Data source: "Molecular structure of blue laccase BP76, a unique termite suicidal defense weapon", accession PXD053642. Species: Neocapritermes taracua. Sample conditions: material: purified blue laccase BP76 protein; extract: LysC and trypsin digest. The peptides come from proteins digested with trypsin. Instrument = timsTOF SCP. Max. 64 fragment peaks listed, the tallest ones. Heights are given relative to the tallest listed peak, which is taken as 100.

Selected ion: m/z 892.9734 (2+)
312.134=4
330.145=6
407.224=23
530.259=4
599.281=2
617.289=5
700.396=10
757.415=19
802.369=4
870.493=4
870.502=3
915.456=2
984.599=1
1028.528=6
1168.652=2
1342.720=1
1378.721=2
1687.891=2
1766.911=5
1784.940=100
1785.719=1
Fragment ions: 407.224 y3 +PYK, 700.396 y6 +PPV, 757.415 y7 +G, 870.502 y8 +I, 1168.652 y11 +GQL, 1342.720 y13 +SS, 1687.891 y16 +TML, 330.145 b3 +PTM, 530.259 b5 +LS, 617.289 b6 +S, 802.369 b8 +GQ, 915.456 b9 +L, 1028.528 b10 +I, 1378.721 b14, 312.134 b3-H2O, 599.281 b6-H2O, 1784.940 precursor
Rank 1: PTMLSSGQLIGPPVPYK - confident
Modified residues: none | Theoretical neutral mass: 1783.9542 Da | Cleavages seen: 10 of 16 | From protein: Laccase BP76 (A0A0S3AND7) | Residues: 257-273 | Measured neutral mass: 1783.932 Da | Termini: one end was not made by the enzyme | Residues the ladder does not order: T2-M3, G7-Q8, P12-V14, P15-K17